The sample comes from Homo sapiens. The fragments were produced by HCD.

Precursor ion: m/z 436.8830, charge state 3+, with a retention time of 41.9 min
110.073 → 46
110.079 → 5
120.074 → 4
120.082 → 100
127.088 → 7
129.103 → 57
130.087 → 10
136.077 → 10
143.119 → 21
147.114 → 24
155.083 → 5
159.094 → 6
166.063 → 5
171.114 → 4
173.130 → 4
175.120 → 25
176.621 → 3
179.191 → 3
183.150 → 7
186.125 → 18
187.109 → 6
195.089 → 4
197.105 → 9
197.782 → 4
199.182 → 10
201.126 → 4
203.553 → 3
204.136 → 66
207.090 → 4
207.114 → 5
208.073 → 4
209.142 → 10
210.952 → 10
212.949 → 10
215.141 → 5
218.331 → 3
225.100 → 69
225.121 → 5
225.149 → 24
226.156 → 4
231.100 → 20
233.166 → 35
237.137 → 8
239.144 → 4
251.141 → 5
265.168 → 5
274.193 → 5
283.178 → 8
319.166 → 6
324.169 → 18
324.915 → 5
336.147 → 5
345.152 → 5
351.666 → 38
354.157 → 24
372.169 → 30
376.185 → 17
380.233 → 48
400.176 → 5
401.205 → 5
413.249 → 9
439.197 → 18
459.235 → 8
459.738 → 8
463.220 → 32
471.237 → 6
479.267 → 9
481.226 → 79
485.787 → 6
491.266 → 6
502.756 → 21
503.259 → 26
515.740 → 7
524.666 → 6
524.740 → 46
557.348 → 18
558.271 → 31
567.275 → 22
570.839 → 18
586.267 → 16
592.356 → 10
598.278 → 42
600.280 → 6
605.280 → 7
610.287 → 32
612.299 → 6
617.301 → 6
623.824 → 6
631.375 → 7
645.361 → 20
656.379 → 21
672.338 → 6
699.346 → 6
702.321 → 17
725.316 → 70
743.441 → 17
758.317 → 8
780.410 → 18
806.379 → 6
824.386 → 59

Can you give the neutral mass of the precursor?
Taking the proton mass 1.00728 off the m/z and then multiplying by 3 gives 1307.627 Da.

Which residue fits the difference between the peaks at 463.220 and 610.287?
The gap amounts to 147.067; the matching residue is phenylalanine (F) at residue mass 147.068.

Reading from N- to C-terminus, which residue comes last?
Lysine, written K.

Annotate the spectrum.
147.114 (y1) | 204.136 (y2) | 319.166 (y3) | 376.185 (y4) | 463.220 (y5) | 610.287 (y6) | 725.316 (y7) | 824.386 (y8) | 481.226 (y9 2+) | 524.740 (y10 2+) | 598.278 (y11 2+) | 699.346 (b6) | 129.103 (y1-H2O) | 130.087 (y1-NH3) | 186.125 (y2-H2O) | 187.109 (y2-NH3) | 354.157 (y7-H2O 2+) | 806.379 (y8-H2O) | 515.740 (y10-H2O 2+) | 233.166 (a2) | 197.105 (int SH-CO) | 207.090 (int SH-H2O) | 209.142 (int HV-CO) | 225.100 (int SH) | 237.137 (int HV) | 324.169 (int SHV) | 372.169 (int FSH) | 439.197 (int SHVD) | 471.237 (int FSHV) | 110.073 (imm H) | 120.082 (imm F)

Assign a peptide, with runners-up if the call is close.
LFSHVDFSGDGK (0.99)

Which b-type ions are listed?
b6.

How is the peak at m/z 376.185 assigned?
m/z 376.185 is identified as y4, representing the last 4 residues (GDGK), charge 1+.

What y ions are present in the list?
y1, y2, y3, y4, y5, y6, y7, y8, y9, y10 and y11.